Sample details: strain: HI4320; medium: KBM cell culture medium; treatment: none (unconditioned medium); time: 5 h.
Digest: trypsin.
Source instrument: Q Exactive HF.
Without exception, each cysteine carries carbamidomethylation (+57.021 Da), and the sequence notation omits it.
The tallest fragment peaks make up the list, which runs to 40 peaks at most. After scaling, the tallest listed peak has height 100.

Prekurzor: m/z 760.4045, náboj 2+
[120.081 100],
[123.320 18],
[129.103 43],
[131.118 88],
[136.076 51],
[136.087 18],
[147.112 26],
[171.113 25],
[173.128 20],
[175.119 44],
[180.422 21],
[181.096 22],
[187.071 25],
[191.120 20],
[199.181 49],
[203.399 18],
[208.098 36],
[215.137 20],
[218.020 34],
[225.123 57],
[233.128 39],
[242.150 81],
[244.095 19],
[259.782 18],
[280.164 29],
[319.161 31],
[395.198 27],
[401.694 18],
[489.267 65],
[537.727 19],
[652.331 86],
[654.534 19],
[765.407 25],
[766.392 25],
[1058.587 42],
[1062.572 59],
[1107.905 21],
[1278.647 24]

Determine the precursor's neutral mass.
The m/z less the proton mass (1.00728), all multiplied by 2, is 1518.794 Da.

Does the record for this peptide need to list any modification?
Nope.

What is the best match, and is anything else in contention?
LQTDPTVIYGLGDK
Chance of being right: 0.99

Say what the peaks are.
y1-H2O at 129.10, immonium Y at 136.08, y1 at 147.11, b2-NH3 at 225.12, b2 at 242.15, y3 at 319.16, y5 at 489.27, y6 at 652.33, y7 at 765.41, y10 at 1062.57, y12 at 1278.65

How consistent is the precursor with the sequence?
The calculated m/z is 760.4038, so the error is +1.0 ppm.

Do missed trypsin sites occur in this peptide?
The peptide contains none.

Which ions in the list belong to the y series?
y1, y3, y5, y6, y7, y10 and y12.